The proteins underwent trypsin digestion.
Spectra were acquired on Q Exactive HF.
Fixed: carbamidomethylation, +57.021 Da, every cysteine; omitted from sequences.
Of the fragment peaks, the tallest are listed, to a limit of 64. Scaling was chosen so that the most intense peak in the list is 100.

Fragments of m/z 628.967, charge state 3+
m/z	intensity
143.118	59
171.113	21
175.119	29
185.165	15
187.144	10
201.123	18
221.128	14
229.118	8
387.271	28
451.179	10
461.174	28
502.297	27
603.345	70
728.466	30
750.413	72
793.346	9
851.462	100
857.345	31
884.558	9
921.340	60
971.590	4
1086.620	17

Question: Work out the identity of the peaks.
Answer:
- y1 +R, 175.119
- y3 +LV, 387.271
- y4 +D, 502.297
- y5 +T, 603.345
- y6 +F, 750.413
- y7 +T, 851.462
- b3 +M[+15.9949]RM[+15.9949], 451.179
- b7, 921.340
- b7^2+, 461.174
- b7-CH4SO, 857.345
- internal-DI-CO, 201.123
- internal-DI, 229.118

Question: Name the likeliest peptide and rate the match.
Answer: M[+15.9949]RM[+15.9949]PEEDITFTDLVR
Posterior probability: 99%
Another precursor seems to contribute: GIDSGVANALLVK/2 at m/z 628.87, with b2 171.113, y7 728.466, y9 884.558, y10 971.590, y11 1086.620